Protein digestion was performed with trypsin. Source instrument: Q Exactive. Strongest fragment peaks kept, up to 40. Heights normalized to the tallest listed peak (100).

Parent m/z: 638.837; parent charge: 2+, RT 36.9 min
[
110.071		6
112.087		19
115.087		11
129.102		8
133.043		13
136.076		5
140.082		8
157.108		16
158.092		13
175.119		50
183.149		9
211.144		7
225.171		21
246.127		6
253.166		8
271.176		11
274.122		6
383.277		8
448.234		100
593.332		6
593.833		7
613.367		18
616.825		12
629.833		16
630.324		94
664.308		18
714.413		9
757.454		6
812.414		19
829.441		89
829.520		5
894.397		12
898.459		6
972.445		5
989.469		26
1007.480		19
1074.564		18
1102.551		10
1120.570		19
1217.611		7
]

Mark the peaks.
y1 +R = 175.12, y3 +C(cam)L = 448.23, y5 +TD = 664.31, y7 +TE = 894.40, y8 +L = 1007.48, y9 +L = 1120.57, b3 +RLL = 383.28, b5 +TE = 613.37, b6 +T = 714.41, b7 +D = 829.44, b8 +C(cam) = 989.47, b9 +L = 1102.55, y1-18 = 157.11, y1-17 = 158.09, y2-17 = 271.18, b2-17 = 253.17, b7-17 = 812.41, b8-17 = 972.45, a9 = 1074.56, precursor-18^2 = 629.83, precursor-17^2 = 630.32, int(C(cam)L-28) = 246.13, int(C(cam)L) = 274.12, R-17 immonium = 112.09, C(cam) immonium = 133.04

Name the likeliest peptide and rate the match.
RLLTETDC(cam)LR, 0.99

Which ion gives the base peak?
At m/z 448.234: y3, corresponding to the last 3 residues (CLR), charge 1+.

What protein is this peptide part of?
3-hydroxyanthranilate 3,4-dioxygenase (HAAO, A0A8C4GEC1), residues 111 to 120.